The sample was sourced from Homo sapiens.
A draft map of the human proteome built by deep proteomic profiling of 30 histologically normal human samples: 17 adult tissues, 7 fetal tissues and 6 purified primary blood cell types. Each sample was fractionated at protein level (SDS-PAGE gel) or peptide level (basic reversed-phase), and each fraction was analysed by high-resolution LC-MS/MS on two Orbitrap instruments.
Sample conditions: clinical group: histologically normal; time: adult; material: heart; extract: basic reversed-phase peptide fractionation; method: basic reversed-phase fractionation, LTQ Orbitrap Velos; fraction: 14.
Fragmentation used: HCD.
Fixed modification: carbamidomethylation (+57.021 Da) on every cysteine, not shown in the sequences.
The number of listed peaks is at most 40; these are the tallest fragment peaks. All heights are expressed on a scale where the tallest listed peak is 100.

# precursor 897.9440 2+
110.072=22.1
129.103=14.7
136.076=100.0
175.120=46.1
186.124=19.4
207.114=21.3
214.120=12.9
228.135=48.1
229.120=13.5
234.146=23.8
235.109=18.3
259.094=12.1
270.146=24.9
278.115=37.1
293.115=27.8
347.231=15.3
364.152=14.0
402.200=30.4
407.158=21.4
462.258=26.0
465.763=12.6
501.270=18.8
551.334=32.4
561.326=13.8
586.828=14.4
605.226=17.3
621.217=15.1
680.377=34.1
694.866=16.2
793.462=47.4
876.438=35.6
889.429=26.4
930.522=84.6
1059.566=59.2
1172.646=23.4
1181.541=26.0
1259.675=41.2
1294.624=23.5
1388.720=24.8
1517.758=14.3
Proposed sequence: [Carbamyl]-AYEESLEHLETFKR
Chance of being right: 99%
Chemical formula: C79H119N21O27; Precursor error: +8.4 ppm; Intensity explained: 63%; Stretches of unproven order: A1-Y2, T11-K13
Assigned peaks: 175.120 y1; 551.334 y4; 680.377 y5; 793.462 y6; 930.522 y7; 465.763 y7²⁺; 1059.566 y8; 1172.646 y9; 586.828 y9²⁺; 1259.675 y10; 1388.720 y11; 694.866 y11²⁺; 1517.758 y12; 278.115 b2; 407.158 b3; 605.226 b5-H2O; 889.429 parent-NH3²⁺; 259.094 internal EE; 293.115 internal YE; 110.072 imm. H; 136.076 imm. Y